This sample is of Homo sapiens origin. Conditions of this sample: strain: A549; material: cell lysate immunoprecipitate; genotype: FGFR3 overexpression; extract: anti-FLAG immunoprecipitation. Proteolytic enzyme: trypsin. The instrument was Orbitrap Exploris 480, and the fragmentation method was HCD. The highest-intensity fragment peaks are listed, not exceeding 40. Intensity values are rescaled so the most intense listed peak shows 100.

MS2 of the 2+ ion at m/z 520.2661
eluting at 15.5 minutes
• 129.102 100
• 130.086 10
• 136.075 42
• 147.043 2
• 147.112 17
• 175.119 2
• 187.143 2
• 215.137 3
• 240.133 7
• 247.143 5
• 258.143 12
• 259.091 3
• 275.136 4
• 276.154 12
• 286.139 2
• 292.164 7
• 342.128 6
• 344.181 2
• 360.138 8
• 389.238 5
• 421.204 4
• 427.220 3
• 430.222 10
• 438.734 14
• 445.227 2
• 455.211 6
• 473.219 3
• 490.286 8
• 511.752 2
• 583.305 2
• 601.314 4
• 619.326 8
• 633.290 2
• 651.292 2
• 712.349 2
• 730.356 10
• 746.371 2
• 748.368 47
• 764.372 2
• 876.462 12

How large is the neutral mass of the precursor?
1038.518 Da = 2 × (m/z − 1.00728).

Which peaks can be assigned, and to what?
- 147.112: y1+ +K
- 276.154: y2+ +E
- 389.238: y3+ +I
- 490.286: y4+ +T
- 619.326: y5+ +E
- 748.368: y6+ +E
- 876.462: y7+ +K
- 438.734: y7++
- 292.164: b2+ +YK
- 421.204: b3+ +E
- 651.292: b5+ +ET
- 764.372: b6+ +I
- 129.102: y1-H2O+
- 130.086: y1-NH3+
- 258.143: y2-H2O+
- 601.314: y5-H2O+
- 730.356: y6-H2O+
- 430.222: y7-NH3++
- 275.136: b2-NH3+
- 633.290: b5-H2O+
- 746.371: b6-H2O+
- 511.752: parent-NH3++
- 187.143: TI-CO internal
- 215.137: TI internal
- 259.091: EE internal
- 342.128: EET-H2O internal
- 344.181: ETI internal
- 360.138: EET internal
- 473.219: EETI internal
- 136.075: imm(Y)

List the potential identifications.
- YKEETIEK (high, 99%)

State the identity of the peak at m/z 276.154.
The ion y2+ gives the peak at m/z 276.154; it corresponds to the last 2 residues (EK), charge 1+.

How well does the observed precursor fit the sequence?
Calculated m/z: 520.2689; error: -5.5 ppm.

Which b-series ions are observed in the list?
b2, b3, b5 and b6.

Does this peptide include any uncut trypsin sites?
1 left uncut: after K2.